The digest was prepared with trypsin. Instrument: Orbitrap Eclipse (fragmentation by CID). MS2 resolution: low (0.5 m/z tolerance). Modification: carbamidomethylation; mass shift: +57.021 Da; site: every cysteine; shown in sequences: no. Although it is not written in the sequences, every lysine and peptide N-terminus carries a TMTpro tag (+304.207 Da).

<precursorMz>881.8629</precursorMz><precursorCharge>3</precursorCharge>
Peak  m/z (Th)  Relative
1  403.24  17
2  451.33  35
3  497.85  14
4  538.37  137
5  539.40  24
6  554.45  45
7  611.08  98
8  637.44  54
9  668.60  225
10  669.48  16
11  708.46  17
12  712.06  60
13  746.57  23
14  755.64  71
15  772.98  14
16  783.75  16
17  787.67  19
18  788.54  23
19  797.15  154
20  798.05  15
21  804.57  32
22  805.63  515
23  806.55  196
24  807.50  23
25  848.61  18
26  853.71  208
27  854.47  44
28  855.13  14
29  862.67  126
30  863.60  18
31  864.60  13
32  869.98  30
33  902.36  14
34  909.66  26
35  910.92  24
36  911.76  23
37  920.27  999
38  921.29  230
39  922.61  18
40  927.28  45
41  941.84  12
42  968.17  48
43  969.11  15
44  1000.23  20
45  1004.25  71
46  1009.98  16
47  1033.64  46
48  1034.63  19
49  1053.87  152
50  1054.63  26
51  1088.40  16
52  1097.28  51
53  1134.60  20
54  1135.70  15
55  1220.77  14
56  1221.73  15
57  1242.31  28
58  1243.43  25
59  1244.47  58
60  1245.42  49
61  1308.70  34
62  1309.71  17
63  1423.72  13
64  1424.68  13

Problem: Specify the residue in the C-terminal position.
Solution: Lysine, symbol K.

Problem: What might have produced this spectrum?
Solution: KGSLLIDSSTIDPAVSK (confidence 0.99)

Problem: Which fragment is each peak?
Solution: 920.27 b12++; 805.63 y5; 668.60 b7++; 853.71 b11-H2O++ or a3; 806.55 y5 13C; 797.15 b10-H2O++; 1053.87 b15++; 538.37 y2; 862.67 b11++; 611.08 b6++; 1004.25 b14++; 755.64 b9++; 712.06 b8++; 637.44 y3; 1097.28 b16++; 1033.64 y7; 554.45 b5++; 451.33 y1; 1308.70 y10; 539.40 y2 13C; 788.54 y5-NH3; 746.57 b9-H2O++; 1134.60 y8; 1034.63 y7 13C; 1309.71 y10 13C; 1221.73 y9; 1135.70 y8 13C

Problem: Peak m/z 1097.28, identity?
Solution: The peak at m/z 1097.28 is the ion b16++, which here means the first 16 residues (KGSLLIDSSTIDPAVS), charge 2+.